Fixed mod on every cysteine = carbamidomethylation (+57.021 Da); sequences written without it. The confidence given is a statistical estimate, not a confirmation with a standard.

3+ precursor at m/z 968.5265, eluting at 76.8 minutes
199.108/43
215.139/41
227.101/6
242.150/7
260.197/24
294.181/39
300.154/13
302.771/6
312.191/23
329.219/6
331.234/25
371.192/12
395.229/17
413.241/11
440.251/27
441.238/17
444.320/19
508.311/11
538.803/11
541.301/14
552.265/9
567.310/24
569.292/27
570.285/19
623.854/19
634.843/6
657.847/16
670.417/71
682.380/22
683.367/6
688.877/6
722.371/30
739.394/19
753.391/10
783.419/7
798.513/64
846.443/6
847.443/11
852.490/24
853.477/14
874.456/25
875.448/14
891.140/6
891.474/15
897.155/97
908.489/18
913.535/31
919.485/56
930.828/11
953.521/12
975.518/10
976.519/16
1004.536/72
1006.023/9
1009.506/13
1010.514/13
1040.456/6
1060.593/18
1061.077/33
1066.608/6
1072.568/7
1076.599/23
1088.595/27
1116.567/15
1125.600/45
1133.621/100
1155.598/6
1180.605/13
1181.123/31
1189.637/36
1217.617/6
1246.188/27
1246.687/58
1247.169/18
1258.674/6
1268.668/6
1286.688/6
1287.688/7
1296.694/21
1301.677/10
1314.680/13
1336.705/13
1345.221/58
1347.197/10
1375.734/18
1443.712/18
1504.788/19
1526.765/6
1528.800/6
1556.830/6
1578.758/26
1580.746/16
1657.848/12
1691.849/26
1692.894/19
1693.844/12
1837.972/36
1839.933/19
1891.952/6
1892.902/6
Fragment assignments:
260.197,y_2
331.234,y_3
444.320,y_4
670.417,y_6
798.513,y_7
913.535,y_8
1076.599,y_9
538.803,y_9++
1133.621,y_10
567.310,y_10++
1246.687,y_11
623.854,y_11++
1375.734,y_12
1526.765,y_13
1837.972,y_16
919.485,y_16++
1004.536,y_18++
1061.077,y_19++
1125.600,y_20++
1189.637,y_21++
1246.188,y_22++
1296.694,y_23++
1345.221,y_24++
897.155,y_24+++
930.828,y_25+++
215.139,b_2
312.191,b_3
413.241,b_4
783.419,b_7
953.521,b_9
1066.608,b_10
1528.800,b_14
1657.848,b_15
1180.605,y_21-H2O++
1181.123,y_21-NH3++
1287.688,y_23-H2O++
1336.705,y_24-NH3++
294.181,b_3-H2O
395.229,b_4-H2O
508.311,b_5-H2O
199.108,internal-TP
227.101,internal-PE
242.150,internal-LQ
300.154,internal-TPT
371.192,internal-LQE
440.251,internal-PTLQ
569.292,internal-PTLQE
682.380,internal-PTLQEL
First choice: ITPTLQELGIPTIEELGYDKPELALK + a sodium ion in place of a proton (+21.982 Da) (site open)
Match confidence: 90%
Taxon: Drosophila melanogaster | Observed mass: 2902.558 Da

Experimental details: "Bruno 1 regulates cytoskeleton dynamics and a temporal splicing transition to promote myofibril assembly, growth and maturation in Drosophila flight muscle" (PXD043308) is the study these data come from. The specimen is from Drosophila melanogaster. Experimental condition: material: flight muscle. Cleavage enzyme: trypsin. Fragment spectra were generated by HCD and measured on Q Exactive HF.